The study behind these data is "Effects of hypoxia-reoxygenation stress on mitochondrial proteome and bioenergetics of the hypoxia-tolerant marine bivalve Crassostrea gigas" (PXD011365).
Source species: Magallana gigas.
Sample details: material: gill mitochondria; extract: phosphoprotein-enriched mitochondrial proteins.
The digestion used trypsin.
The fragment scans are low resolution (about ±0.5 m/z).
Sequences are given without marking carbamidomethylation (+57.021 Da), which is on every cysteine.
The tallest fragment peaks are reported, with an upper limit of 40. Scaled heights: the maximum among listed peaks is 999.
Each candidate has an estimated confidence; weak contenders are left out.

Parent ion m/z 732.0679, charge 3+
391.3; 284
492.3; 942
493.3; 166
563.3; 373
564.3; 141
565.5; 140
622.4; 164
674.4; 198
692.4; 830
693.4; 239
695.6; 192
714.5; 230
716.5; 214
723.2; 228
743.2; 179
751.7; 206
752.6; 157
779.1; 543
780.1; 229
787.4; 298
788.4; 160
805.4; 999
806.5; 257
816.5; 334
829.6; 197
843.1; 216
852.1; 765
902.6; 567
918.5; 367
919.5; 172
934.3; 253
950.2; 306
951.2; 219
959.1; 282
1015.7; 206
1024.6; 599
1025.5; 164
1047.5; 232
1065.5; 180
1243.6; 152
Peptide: TLKPGTMSIEAFLLEATIMK (99%)
PTMs: none
Chemical formula: C99H168N22O29S2
Monoisotopic mass: 2193.1789 Da
Error: +1.4 ppm
Intensity explained: 74%
Cleavages seen: 9 of 19
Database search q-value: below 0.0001
Neutral mass: 2193.182 Da
Residues whose order the peaks leave open: T1-A11
Annotation:
391.3; 284 <y3>
492.3; 942 <y4>
493.3; 166 <y4+i>
563.3; 373 <y5>
564.3; 141 <y5+i>
565.5; 140 <n/a>
622.4; 164 <n/a>
674.4; 198 <y6-H2O>
692.4; 830 <y6>
693.4; 239 <y6+i>
695.6; 192 <b13²⁺>
714.5; 230 <n/a>
716.5; 214 <n/a>
723.2; 228 <n/a>
743.2; 179 <b14-H2O²⁺>
751.7; 206 <n/a>
752.6; 157 <n/a>
779.1; 543 <n/a>
780.1; 229 <n/a>
787.4; 298 <y7-H2O>
788.4; 160 <n/a>
805.4; 999 <y7>
806.5; 257 <y7+i>
816.5; 334 <b15²⁺ or b8>
829.6; 197 <n/a>
843.1; 216 <b16-H2O²⁺>
852.1; 765 <b16²⁺>
902.6; 567 <b17²⁺>
918.5; 367 <y8>
919.5; 172 <y8+i>
934.3; 253 <n/a>
950.2; 306 <b18-H2O²⁺>
951.2; 219 <n/a>
959.1; 282 <b18²⁺>
1015.7; 206 <b19-H2O²⁺>
1024.6; 599 <b19²⁺>
1025.5; 164 <n/a>
1047.5; 232 <y19²⁺ or y9-H2O>
1065.5; 180 <y9>
1243.6; 152 <n/a>